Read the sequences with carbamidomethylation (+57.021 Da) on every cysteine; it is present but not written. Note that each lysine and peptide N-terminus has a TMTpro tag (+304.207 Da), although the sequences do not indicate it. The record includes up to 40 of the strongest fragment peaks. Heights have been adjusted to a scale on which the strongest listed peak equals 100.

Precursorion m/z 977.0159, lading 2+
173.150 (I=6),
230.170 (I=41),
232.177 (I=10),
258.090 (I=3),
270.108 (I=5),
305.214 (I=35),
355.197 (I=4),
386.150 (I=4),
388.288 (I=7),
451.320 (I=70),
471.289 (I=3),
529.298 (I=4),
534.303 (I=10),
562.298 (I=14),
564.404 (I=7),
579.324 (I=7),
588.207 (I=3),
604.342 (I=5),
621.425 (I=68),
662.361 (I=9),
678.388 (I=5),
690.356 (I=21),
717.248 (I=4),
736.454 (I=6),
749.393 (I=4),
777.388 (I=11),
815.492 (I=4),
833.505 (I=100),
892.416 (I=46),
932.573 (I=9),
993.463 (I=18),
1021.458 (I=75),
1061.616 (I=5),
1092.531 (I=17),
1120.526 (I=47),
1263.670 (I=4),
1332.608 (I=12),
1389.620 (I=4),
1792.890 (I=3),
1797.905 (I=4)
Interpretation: PCQSDEVPDGIK, confident, 99%
Modifications: only the fixed ones; Share of listed intensity explained: 84%; Protein: ERO1-like protein alpha (ERO1A, Q96HE7); Taxon: Homo sapiens; Observed mass: 1952.017 Da; Residues whose order the peaks leave open: P1-C2
Peak identities:
  833.505 y5
  1021.458 b6
  451.320 y1
  621.425 y3
  1120.526 b7
  892.416 b5
  305.214 whole tag
  690.356 b3
  993.463 a6
  1092.531 a7
  562.298 b2
  1332.608 b9
  777.388 b4
  534.303 a2
  662.361 a3
  932.573 y6
  564.404 y2
  736.454 y4
  270.108 PDG internal
  1061.616 y7
  815.492 y5-H2O
  749.393 a4
  1263.670 y9
  1389.620 b10

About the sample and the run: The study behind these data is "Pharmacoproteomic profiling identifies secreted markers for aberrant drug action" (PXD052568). Organism of origin: Homo sapiens. Recorded for this sample: strain: HepaRG. Proteins were cut into peptides with trypsin.